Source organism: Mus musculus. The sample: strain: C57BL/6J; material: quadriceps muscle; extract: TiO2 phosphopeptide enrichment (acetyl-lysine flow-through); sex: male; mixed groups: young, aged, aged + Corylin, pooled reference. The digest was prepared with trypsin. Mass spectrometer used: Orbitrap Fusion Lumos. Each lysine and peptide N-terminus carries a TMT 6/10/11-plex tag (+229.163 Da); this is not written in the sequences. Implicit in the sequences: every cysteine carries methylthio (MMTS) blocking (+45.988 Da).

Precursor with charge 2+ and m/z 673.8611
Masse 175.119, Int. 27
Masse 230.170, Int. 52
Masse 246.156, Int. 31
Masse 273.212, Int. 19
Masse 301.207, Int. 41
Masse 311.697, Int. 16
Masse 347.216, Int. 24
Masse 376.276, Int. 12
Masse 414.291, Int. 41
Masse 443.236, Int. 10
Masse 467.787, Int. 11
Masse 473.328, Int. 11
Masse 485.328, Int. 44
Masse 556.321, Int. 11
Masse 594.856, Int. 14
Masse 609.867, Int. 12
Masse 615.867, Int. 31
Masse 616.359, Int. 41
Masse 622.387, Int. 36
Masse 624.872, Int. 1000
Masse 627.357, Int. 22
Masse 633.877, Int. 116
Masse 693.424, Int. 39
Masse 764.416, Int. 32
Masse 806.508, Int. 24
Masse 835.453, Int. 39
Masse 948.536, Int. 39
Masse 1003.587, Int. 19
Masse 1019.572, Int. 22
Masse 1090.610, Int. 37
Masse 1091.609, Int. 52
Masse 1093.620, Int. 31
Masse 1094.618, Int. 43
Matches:
1) ALAHALQS[Phospho]AR 0.99
Formula: C52[13C]4H97N17[15N]O18P; Calculated mass: 1345.7070 Da; Explained intensity: 78%; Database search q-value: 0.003; Cleavage: one end was not made by the enzyme; Order not shown by the fragments: none
Assignments: 175.119 is y(1), 230.170 is cleaved tag, 246.156 is y(2), 273.212 is a(1), 301.207 is b(1), 347.216 is b(5)++, 414.291 is b(2), 443.236 is y(4)-H3PO4, 467.787 is b(7)++, 485.328 is b(3), 556.321 is y(5)-H3PO4, 622.387 is b(4), 624.872 is precursor-H3PO4++, 627.357 is y(6)-H3PO4, 693.424 is b(5), 764.416 is y(7)-H3PO4, 806.508 is b(6), 835.453 is y(8)-H3PO4, 948.536 is y(9)-H3PO4, 1003.587 is b(8)-H3PO4